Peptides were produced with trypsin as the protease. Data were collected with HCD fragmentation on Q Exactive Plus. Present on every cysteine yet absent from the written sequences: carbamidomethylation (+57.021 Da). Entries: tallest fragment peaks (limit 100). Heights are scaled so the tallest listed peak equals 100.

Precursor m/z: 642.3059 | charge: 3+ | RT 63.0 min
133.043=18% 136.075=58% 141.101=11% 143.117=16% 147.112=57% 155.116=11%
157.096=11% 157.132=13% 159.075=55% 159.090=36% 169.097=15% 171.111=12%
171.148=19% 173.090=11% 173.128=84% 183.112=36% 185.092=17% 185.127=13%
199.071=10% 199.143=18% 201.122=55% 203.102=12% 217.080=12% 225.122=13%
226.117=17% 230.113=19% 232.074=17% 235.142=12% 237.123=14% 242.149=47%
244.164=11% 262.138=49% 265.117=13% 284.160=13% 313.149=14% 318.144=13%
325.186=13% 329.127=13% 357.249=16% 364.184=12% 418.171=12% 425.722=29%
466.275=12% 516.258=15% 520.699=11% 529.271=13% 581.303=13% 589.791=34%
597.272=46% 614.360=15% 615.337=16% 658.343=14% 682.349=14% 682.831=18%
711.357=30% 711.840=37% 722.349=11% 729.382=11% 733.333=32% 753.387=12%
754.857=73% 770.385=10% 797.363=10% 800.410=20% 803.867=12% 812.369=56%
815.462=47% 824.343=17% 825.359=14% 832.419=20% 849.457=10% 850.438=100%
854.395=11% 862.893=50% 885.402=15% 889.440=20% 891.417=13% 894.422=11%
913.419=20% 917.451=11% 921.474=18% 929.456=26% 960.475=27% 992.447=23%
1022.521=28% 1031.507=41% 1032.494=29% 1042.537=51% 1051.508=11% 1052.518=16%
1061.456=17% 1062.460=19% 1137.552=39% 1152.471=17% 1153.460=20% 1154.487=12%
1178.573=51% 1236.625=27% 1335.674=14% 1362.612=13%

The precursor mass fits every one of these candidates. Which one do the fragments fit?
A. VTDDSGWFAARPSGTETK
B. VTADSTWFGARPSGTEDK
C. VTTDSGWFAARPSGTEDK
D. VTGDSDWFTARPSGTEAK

C, i.e. VTTDSGWFAARPSGTEDK. Series b and y, matched ions: 4 for A, 8 for B, 15 for C and 5 for D.

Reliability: 0.99
Explained peaks: 147.112 y1, 159.090 imm(W), 173.128 a2, 183.112 b2-H2O, 201.122 b2, 262.138 y2, 284.160 b3-H2O, 516.258 y10++, 589.791 y11++, 682.831 y12++, 733.333 y7, 754.857 y14++, 812.369 y15++, 862.893 y16++, 889.440 y8, 913.419 y17++, 960.475 y9, 1031.507 y10, 1178.573 y11